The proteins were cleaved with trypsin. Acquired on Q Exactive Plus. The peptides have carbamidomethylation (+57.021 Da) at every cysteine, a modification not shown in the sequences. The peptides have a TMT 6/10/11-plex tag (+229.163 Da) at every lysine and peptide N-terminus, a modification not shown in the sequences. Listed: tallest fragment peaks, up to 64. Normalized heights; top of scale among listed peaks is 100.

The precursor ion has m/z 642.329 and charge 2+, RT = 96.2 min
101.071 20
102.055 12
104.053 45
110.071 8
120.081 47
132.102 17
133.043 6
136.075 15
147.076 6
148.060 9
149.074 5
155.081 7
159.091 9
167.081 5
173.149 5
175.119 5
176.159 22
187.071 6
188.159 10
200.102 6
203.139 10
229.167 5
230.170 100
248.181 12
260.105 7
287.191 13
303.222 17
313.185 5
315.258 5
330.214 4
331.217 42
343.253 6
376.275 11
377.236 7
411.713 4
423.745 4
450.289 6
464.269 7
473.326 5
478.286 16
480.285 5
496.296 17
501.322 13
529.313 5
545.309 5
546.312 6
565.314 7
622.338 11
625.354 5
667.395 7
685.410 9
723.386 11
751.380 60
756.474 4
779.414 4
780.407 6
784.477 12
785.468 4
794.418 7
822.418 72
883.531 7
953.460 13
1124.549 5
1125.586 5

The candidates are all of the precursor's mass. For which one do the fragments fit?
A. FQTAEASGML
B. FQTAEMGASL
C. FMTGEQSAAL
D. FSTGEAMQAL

The answer is FSTGEAMQAL, option D. The b and y ions that match come to 2 for A, 2 for B, 3 for C and 9 for D.

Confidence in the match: 0.99
Interpreted peaks: 101.071 -> Q immonium, 102.055 -> E immonium, 104.053 -> M immonium, 120.081 -> F immonium, 132.102 -> y1, 203.139 -> y2, 230.170 -> intact tag, 313.185 -> y3-H2O, 377.236 -> b1, 464.269 -> b2, 565.314 -> b3, 622.338 -> b4, 723.386 -> a5, 751.380 -> b5, 794.418 -> a6, 822.418 -> b6, 953.460 -> b7